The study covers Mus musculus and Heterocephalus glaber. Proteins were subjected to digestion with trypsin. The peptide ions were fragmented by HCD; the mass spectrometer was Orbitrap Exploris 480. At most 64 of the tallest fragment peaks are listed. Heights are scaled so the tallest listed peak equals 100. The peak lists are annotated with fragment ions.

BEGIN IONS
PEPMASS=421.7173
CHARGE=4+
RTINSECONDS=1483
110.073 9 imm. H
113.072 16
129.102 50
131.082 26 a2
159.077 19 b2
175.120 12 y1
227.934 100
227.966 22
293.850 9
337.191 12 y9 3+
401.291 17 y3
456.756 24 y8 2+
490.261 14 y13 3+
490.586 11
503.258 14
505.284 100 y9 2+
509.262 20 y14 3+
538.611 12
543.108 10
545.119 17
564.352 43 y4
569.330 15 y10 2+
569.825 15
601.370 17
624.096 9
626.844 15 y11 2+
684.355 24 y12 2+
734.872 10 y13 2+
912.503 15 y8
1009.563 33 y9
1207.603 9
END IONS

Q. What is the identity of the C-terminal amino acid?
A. R, arginine.

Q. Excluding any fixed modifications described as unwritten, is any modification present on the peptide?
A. The answer is yes: deamidation on N5.

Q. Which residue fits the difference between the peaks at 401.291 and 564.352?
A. The step is 163.061; tyrosine (Y) has residue mass 163.063 and matches it.

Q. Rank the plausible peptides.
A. ASGTN[Deamidated]DKPGGPHYILR (0.98)

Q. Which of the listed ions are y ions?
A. y1, y3, y4, y8, y9, y10, y11, y12, y13 and y14.

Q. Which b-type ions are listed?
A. b2.